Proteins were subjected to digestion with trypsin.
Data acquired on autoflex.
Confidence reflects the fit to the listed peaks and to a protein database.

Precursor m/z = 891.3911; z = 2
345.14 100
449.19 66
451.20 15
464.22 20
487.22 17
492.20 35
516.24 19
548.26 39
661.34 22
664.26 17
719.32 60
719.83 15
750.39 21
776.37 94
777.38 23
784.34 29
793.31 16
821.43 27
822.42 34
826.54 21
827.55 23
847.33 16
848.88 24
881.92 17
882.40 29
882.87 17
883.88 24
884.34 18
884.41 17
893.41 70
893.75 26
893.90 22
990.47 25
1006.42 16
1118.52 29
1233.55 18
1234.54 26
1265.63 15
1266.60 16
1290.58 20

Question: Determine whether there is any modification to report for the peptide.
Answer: Yes. On the peptide: carbamidomethylation on C14.

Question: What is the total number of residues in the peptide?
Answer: Residues: 15.

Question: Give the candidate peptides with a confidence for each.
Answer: SQEFGDQDVDLVNC[Carbamidomethyl]R
Posterior probability: 0.99

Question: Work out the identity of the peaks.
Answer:
449.19	y3
548.26	y4
661.34	y5
776.37	y6
990.47	y8
1118.52	y9
1233.55	y10
1290.58	y11
719.32	y12++
345.14	b3
492.20	b4
664.26	b6
1006.42	b9
1234.54	b11
487.22	y8-NH3++
882.40	precursor-H2O++
882.87	precursor-NH3++

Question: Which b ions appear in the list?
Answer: b3, b4, b6, b9 and b11.

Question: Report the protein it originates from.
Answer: Lysine-specific demethylase 3B (KDM3B, Q7LBC6), residues 1435 to 1449.

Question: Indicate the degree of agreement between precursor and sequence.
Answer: That is an error of -0.5 ppm, since the calculated m/z is 891.3916.

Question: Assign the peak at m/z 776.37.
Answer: m/z 776.37, ion y6, the last 6 residues (DLVNCR), charge 1+.